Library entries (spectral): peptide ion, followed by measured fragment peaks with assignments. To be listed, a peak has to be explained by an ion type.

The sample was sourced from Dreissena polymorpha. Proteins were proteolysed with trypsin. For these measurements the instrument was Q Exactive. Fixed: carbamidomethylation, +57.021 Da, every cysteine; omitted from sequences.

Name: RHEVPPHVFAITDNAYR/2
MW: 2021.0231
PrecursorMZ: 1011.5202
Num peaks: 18
157.1080 95 y1-H2O
175.1202 368 y1
294.1649 61 b2
406.1816 85 b3-NH3
423.2084 340 b3
494.2841 73 a4
505.2542 80 b4-NH3
522.2764 299 b4
523.2631 999 y4
550.2886 73 b9 2+
750.8817 222 y13 2+
933.4675 92 y16 2+
1002.5204 228 p-H2O 2+
1003.0055 788 p-NH3 2+
1499.7736 510 b13
1500.7693 964 y13
1599.8245 78 y14
1847.9122 86 b16
Posterior probability: 99%

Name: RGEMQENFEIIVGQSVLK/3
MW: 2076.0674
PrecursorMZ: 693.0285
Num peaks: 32
147.1127 119 y1
185.1651 91 internal-IV-CO
186.0876 102 internal-GQ
199.1804 105 internal-II-CO
213.1596 56 internal-IV
215.1393 142 y4-NH3 2+
227.1753 68 internal-II
260.1969 153 y2
277.1190 122 internal-FE
285.1565 71 internal-VGQ
343.1714 76 b3
359.2646 73 y3
446.2983 115 y4
474.2126 197 b4
496.7170 250 b8 2+
552.7282 71 b9-NH3 2+
561.2368 56 b9 2+
602.2720 238 b5
631.3771 770 y6
703.3205 60 a6
730.4467 626 y7
731.3142 236 b6
843.5317 418 y8
845.3583 513 b7
956.6133 220 y9
964.4305 141 a8
992.4229 198 b8
1093.4750 215 a9
1121.4685 999 b9
1206.5558 97 a10
1234.5519 346 b10
1347.6338 88 b11
Posterior probability: 99%

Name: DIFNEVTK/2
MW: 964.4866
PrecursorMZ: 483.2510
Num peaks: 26
72.0815 95 imm V
74.0607 13 imm T
84.0450 23 imm E-H2O
84.0814 71 imm K-NH3
86.0970 209 imm L/I
88.0398 37 a1
120.0810 174 imm F
129.1025 120 y1-H2O
130.0867 25 y1-NH3
147.1130 67 y1
201.1235 999 a2
229.1187 75 b2
230.1489 32 y2-H2O
244.0922 46 internal-NE
248.1607 120 y2
262.1186 85 internal-FN
343.1626 29 internal-NEV
347.2292 65 y3
391.1614 155 internal-FNE
458.2608 22 y4-H2O
473.2080 15 b4-NH3
476.2745 29 y4
490.2304 22 b4
590.3144 72 y5
720.3520 12 y6-NH3
737.3828 230 y6
Posterior probability: 99%

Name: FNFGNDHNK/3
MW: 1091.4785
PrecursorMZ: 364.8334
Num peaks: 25
84.0813 74 imm K-NH3
87.0558 38 imm N
88.0397 33 imm D
110.0715 88 imm H
120.0808 999 imm F
129.1022 49 y1-H2O
130.0862 17 y1-NH3
147.1126 27 y1
177.1031 15 internal-FG-CO
205.0980 12 internal-FG
234.1230 52 a2
244.1297 11 y2-NH3
245.0918 57 b2-NH3
252.1092 14 internal-HN
253.0912 21 internal-DH
261.1552 37 y2
262.1186 16 b2
342.6560 12 y6 2+
398.2131 33 y3
424.1582 21 internal-GNDH
513.2417 17 y4
627.2881 13 y5
666.2969 12 y6-H2O
667.2836 17 y6-NH3
684.3049 63 y6
Posterior probability: 99%